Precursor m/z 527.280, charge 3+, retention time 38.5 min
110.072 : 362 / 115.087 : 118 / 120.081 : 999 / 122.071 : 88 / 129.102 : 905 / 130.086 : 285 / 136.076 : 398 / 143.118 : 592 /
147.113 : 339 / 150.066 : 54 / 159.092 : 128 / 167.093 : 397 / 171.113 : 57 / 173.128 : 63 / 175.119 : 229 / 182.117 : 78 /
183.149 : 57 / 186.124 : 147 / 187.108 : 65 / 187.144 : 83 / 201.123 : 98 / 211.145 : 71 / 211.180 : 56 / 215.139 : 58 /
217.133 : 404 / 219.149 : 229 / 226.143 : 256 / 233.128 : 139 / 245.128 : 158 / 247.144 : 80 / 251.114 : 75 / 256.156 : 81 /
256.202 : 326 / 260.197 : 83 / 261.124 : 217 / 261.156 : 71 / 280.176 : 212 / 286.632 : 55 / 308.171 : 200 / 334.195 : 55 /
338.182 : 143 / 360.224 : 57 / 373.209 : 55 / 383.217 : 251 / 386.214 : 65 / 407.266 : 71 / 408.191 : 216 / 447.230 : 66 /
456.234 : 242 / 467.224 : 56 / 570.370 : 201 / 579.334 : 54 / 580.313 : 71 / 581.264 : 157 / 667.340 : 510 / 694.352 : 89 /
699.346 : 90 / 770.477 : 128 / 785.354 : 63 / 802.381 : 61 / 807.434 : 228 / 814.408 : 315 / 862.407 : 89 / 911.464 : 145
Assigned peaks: 110.07 imm(H), 120.08 imm(F), 129.10 y1-H2O, 130.09 y1-NH3, 136.08 imm(Y), 147.11 y1, 167.09 a1, 260.20 y2, 280.18 a2, 308.17 b2, 334.20 y5²⁺, 407.27 y3, 408.19 internal PYF, 581.26 b5, 785.35 b7
First choice: H(cam)LSGEFGKPYFIK, probability 45%; or (cam)-HLSGEFGKPYFIK, probability 25%

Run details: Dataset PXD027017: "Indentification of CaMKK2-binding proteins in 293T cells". Sample organism: Homo sapiens. Experimental condition: strain: HEK293T; material: cells; genotype: overexpression of Flag-CaMKK2; treatment: pull-down with bait Flag-CaMKK2; extract: anti-Flag immunoprecipitate. Enzyme: trypsin. The peptide ions were fragmented by HCD; the mass spectrometer was Q Exactive.